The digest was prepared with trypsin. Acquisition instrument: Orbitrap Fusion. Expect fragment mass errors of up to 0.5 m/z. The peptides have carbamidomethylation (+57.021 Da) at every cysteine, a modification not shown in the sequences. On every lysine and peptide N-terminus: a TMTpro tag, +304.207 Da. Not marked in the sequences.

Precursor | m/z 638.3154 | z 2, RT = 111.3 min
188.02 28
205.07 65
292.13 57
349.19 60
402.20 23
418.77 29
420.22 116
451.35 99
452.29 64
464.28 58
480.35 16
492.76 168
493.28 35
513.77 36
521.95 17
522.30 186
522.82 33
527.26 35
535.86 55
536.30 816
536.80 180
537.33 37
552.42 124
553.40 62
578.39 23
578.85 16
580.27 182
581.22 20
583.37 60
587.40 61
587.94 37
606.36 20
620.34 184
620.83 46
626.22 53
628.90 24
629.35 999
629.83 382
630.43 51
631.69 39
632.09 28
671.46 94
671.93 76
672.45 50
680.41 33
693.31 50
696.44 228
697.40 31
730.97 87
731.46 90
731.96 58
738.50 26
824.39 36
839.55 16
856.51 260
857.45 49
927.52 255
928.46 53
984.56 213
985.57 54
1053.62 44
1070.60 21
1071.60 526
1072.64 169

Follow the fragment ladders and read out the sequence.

Neutral precursor mass: 1274.616 Da, from m/z 638.3154 at charge 2+.

y ladder from the C-terminus, baseline water + proton = 19.018:
y1 205.07: +186.05 = W
y2 292.13: +87.06 = S
y3 349.19: +57.06 = G
y4 420.22: +71.03 = A
y5 580.27: +160.05 = C(+57.02)
y6 693.31: +113.04 = L/I
y7 824.39: +131.08 = M
The whole peptide (MH+) lies 451.23 above the last y ion, matching F with the terminal +304.21

The b-ion series, read from the N-terminus, with a start of 1.007 (one proton):
b1 452.29: +451.28 = F with the terminal +304.21
b2 583.37: +131.08 = M
b3 696.44: +113.07 = L/I
b4 856.51: +160.07 = C(+57.02)
b5 927.52: +71.01 = A
b6 984.56: +57.04 = G
b7 1071.60: +87.04 = S
Remaining mass between the last b ion and MH+ - H2O: 186.01 = W

The match is FMLCAGSW (calculated mass 1274.611 Da). Note that the steps do not separate L from I.

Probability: 99%
Explained peaks: 205.07 [y1], 292.13 [y2], 349.19 [y3], 402.20 [y4-H2O], 420.22 [y4], 452.29 [b1], 580.27 [y5], 581.22 [y5 isotope], 583.37 [b2], 629.35 [p-H2O 2+], 693.31 [y6], 696.44 [b3], 697.40 [b3 isotope], 824.39 [y7], 856.51 [b4], 857.45 [b4 isotope], 927.52 [b5], 928.46 [b5 isotope], 984.56 [b6], 985.57 [b6 isotope], 1053.62 [b7-H2O], 1071.60 [b7], 1072.64 [b7 isotope]